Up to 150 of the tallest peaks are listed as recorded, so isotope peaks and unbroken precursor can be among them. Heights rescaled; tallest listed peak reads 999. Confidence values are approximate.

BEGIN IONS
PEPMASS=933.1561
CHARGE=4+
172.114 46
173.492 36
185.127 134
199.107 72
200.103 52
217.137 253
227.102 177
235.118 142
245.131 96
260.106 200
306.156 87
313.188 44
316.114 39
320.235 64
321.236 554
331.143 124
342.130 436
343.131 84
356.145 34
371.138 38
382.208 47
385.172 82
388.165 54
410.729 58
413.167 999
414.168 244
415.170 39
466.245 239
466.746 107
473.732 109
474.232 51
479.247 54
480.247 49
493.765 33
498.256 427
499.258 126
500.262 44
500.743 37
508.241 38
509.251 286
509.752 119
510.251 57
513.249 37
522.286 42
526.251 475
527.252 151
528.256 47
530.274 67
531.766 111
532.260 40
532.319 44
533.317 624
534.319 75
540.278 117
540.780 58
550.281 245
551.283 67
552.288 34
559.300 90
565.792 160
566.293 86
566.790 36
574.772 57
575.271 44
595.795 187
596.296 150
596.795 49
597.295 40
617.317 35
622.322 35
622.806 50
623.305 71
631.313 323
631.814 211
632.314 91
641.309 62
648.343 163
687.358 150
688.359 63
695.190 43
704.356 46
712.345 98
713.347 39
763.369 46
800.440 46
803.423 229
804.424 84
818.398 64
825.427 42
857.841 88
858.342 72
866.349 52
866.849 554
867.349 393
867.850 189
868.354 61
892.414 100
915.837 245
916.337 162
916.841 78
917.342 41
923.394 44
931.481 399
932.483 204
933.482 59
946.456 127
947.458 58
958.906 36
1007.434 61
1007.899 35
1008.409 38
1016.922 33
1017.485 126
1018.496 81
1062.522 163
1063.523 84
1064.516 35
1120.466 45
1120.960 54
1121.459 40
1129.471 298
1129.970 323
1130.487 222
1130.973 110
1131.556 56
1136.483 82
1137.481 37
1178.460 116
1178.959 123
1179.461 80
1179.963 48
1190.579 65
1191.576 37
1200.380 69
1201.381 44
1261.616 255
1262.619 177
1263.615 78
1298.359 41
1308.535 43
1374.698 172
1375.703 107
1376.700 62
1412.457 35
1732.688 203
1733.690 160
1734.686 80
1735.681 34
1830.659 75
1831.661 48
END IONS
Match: MLPHAPGVQMQAIPEDAIPEES(ph)GDEDEDDPDK(+8)R(+10)
Reliability: 0.99
Not ruled out: -
Modifications: phosphorylation on S22, a heavy SILAC label on K32 and a heavy SILAC label on R33
Molecular formula: C139[13C]12H236N35[15N]6O62PS2
Calculated mass: 3728.5978 Da
Mass error: -0.7 ppm
Intensity explained: 78%
Neutral mass: 3728.595 Da
Order taken from the database: M1-L2, P3-H4, P6-G7, P14-D16, A17-I18, P19-S22, G23-D24, P30-D31
Ions assigned:
- 185.127: y1
- 199.107: internal PE-CO
- 200.103: internal QA
- 217.137: a2
- 227.102: internal PE
- 235.118: internal PH
- 245.131: b2
- 260.106: internal QM
- 306.156: internal PHA
- 313.188: internal QAI
- 316.114: internal EDA
- 321.236: y2
- 331.143: internal MQA
- 342.130: internal PED
- 343.131: internal PED 13C
- 356.145: internal PEE
- 382.208: internal PGVQ
- 388.165: internal QMQ
- 413.167: internal PEDA
- 414.168: internal PEDA 13C
- 415.170: internal PEDA 13C2
- 466.245: b9^2+
- 466.746: b9^2+ 13C
- 479.247: b4
- 513.249: internal PGVQM
- 522.286: a5
- 526.251: internal PEDAI
- 527.252: internal PEDAI 13C
- 528.256: internal PEDAI 13C2
- 531.766: b10^2+
- 532.260: b10^2+ 13C
- 533.317: y4
- 534.319: y4 13C
- 550.281: b5
- 551.283: b5 13C
- 552.288: b5 13C2
- 559.300: internal PHAPGV
- 595.795: b11^2+
- 596.296: b11^2+ 13C
- 596.795: b11^2+ 13C2
- 597.295: b11^2+ 13C3
- 622.806: b12-NH3^2+
- 623.305: internal PEDAIP
- 631.313: b12^2+
- 631.814: b12^2+ 13C
- 632.314: b12^2+ 13C2
- 641.309: internal PGVQMQ
- 648.343: y5
- 695.190: internal PEES(ph)GD
- 704.356: b7
- 763.369: y6
- 803.423: b8
- 804.424: b8 13C
- 866.849: y15-H3PO4^2+
- 867.349: y15-H3PO4^2+ 13C
- 867.850: y15-H3PO4^2+ 13C2
- 868.354: y15-H3PO4^2+ 13C3
- 892.414: y7
- 915.837: y15^2+
- 916.337: y15^2+ 13C
- 916.841: y15^2+ 13C2
- 917.342: y15^2+ 13C3
- 923.394: y16-H3PO4^2+
- 931.481: b9
- 932.483: b9 13C
- 933.482: b9 13C2
- 958.906: y17-H3PO4^2+
- 1007.434: y8
- 1007.899: y17^2+
- 1008.409: y17^2+ 13C
- 1062.522: b10
- 1063.523: b10 13C
- 1064.516: b10 13C2
- 1129.471: y20-H3PO4^2+
- 1129.970: y20-H3PO4^2+ 13C
- 1130.487: y20-H3PO4^2+ 13C2
- 1130.973: y20-H3PO4^2+ 13C3
- 1136.483: y9
- 1137.481: y9 13C
- 1178.460: y20^2+
- 1178.959: y20^2+ 13C
- 1179.461: y20^2+ 13C2
- 1179.963: y20^2+ 13C3
- 1190.579: b11
- 1191.576: b11 13C
- 1261.616: b12
- 1262.619: b12 13C
- 1263.615: b12 13C2
- 1308.535: y11
- 1374.698: b13
- 1375.703: b13 13C
- 1376.700: b13 13C2
- 1732.688: y15-H3PO4
- 1733.690: y15-H3PO4 13C
- 1734.686: y15-H3PO4 13C2
- 1735.681: y15-H3PO4 13C3
- 1830.659: y15
- 1831.661: y15 13C

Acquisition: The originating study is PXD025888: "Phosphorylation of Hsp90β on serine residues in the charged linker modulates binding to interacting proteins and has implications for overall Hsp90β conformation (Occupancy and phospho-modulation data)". Sample species: Homo sapiens. Human Hsp90β phosphorylation at two linker serines was measured in cultured cell lines by targeted mass spectrometry, and compared across stresses, drugs and cellular compartments. Wild type and a non-phosphorylatable double alanine mutant were also compared for interacting proteins. Spectra were acquired on Orbitrap Fusion.